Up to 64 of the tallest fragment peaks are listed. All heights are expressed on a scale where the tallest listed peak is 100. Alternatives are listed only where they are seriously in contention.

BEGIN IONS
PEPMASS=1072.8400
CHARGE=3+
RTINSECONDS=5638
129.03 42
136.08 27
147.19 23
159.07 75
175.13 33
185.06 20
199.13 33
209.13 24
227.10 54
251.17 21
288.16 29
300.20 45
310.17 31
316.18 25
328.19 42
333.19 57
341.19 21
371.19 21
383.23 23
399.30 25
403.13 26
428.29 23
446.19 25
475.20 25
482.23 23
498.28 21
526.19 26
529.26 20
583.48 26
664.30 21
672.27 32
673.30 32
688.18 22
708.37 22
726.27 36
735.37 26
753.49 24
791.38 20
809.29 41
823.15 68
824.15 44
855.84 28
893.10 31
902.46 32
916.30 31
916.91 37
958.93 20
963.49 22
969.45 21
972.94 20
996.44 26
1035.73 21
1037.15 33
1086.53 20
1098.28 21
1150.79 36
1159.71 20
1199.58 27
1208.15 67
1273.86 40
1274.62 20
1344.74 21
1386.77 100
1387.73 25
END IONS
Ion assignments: y11 at 1386.77, Imm-W at 159.07, b14 2+ at 823.15, y2 at 333.19, b19 2+ at 1150.79, b2-H2O at 199.13, b12 2+ at 673.30, y5 at 672.27, b15 2+ at 916.30, b3 at 288.16, y13 2+ at 855.84, Imm-Y at 136.08, b11-NH3 at 1199.58, b4 at 403.13, y3 at 446.19, y2-NH3 at 316.18, y11 isotope at 1387.73, y1 at 147.19, y3-H2O at 428.29, b16-H2O 2+ at 963.49, b12 at 1344.74, b5-H2O at 498.28, b16 2+ at 972.94
Candidate: DTADISDRENVQYHWIQVENMPEIWK
Confidence: probable, 90%
Lower-ranked matches: nothing close
Molecular formula: C142H210N38O46S | Calculated monoisotopic mass: 3215.4982 Da | Precursor error: -0.0 ppm | Matched intensity: 40% | Cleavages seen: 12 of 25 | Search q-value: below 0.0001 | Protein: assimilatory sulfite reductase (ferredoxin) (MSMEI_4414, I7FQ98) | Residues: 138-163 | Species: Mycolicibacterium smegmatis | Precursor neutral mass: 3215.498 Da

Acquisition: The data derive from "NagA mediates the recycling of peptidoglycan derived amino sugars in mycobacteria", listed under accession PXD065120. The biological material was derived from Mycolicibacterium smegmatis. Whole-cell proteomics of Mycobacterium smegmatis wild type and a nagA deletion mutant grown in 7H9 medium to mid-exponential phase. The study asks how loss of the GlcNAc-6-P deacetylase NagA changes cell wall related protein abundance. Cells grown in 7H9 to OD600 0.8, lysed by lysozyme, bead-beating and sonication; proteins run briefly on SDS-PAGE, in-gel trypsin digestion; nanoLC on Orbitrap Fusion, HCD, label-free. Sample details: material: whole cells; medium: Middlebrook 7H9; time: mid-exponential phase (OD600 0.8); genotype: wild type. Enzyme: trypsin. The mass spectrometer used for acquisition was Orbitrap Fusion. Fragment m/z values are accurate only to about 0.5.